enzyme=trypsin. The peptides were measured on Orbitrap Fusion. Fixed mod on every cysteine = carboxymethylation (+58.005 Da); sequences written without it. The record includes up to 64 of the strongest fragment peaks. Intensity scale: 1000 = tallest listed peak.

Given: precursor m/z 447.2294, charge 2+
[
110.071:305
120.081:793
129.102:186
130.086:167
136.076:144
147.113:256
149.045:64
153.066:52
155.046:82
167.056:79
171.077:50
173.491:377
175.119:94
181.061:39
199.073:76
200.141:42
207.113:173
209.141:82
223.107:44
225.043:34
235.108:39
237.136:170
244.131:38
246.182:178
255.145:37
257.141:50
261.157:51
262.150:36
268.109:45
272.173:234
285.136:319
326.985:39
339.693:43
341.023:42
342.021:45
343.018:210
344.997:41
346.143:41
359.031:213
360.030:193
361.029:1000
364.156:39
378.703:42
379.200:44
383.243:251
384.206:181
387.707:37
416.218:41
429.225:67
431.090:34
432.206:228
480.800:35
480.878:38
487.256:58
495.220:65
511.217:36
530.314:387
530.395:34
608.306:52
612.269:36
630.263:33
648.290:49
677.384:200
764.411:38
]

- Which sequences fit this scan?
  - [+27.9949]-TSFFHVK	85%

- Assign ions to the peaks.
  110.071 is immonium H, 120.081 is immonium F, 129.102 is y(1)-H2O+, 130.086 is y(1)-NH3+, 147.113 is y(1)+, 199.073 is b(2)-H2O+, 246.182 is y(2)+, 257.141 is y(4)-NH3++, 346.143 is b(3)-H2O+, 364.156 is b(3)+, 383.243 is y(3)+, 384.206 is internal-FHV, 432.206 is internal-FFH, 511.217 is b(4)+, 530.314 is y(4)+, 630.263 is b(5)-H2O+, 648.290 is b(5)+, 677.384 is y(5)+, 764.411 is y(6)+

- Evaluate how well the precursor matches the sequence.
  Expected m/z 447.2294; deviation -0.1 ppm.

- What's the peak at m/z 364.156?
  The annotation at m/z 364.156 is b(3)+, which stands for the first 3 residues (TSF), charge 1+.

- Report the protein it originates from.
  AP-2 complex subunit mu (AP2M1, Q96CW1), residues 53 to 59.

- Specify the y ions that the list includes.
  y1, y2, y3, y4, y5 and y6.